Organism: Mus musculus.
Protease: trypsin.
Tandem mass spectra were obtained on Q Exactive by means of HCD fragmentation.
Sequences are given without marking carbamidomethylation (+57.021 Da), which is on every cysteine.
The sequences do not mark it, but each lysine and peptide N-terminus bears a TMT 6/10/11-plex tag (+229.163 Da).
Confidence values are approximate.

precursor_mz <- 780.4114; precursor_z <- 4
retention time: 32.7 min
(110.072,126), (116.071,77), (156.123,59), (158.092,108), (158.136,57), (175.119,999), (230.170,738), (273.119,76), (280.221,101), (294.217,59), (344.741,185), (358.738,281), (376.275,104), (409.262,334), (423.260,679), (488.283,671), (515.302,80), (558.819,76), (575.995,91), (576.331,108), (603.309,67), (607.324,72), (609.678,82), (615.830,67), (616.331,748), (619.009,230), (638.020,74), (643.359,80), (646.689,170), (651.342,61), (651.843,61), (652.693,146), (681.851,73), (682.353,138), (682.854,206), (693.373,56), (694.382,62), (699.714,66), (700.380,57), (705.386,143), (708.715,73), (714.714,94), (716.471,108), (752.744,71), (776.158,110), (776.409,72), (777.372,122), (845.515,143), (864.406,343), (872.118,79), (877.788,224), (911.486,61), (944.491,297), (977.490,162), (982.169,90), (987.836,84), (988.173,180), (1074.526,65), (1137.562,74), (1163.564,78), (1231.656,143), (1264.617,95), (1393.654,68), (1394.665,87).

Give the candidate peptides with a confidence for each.
KEEPSSDHKETWLSSSDVVDR
P(correct): 99%

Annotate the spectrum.
y1 at 175.12 | y4 at 488.28 | y5 at 603.31 | y7 at 777.37 | y8 at 864.41 | y9 at 977.49 | y10 at 1163.56 | y11 at 1264.62 | y12 at 1393.65 | y14++ at 944.49 | y18++ at 1137.56 | b1++ at 294.22 | b2 at 716.47 | b2++ at 358.74 | b3 at 845.52 | b3++ at 423.26 | b5++ at 515.30 | b6++ at 558.82 | b7 at 1231.66 | b7++ at 616.33 | b9+++ at 576.00 | b10+++ at 619.01 | b11+++ at 652.69 | b12+++ at 714.71 | b17+++ at 877.79 | b20+++ at 982.17 | y1-NH3 at 158.09 | y2-NH3 at 273.12 | b7-H2O++ at 607.32 | precursor-NH3++++ at 776.16 | immonium H at 110.07 | tag ion at 230.17 | b9+++ isotope at 576.33 | precursor-NH3++++ isotope at 776.41 | y12 isotope at 1394.67

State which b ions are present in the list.
b1, b2, b3, b5, b6, b7, b9, b10, b11, b12, b17 and b20.

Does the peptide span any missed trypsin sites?
It contains 2, located after K1 and K9.

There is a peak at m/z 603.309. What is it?
Ion y5 is the peak at m/z 603.309: the last 5 residues (DVVDR), charge 1+.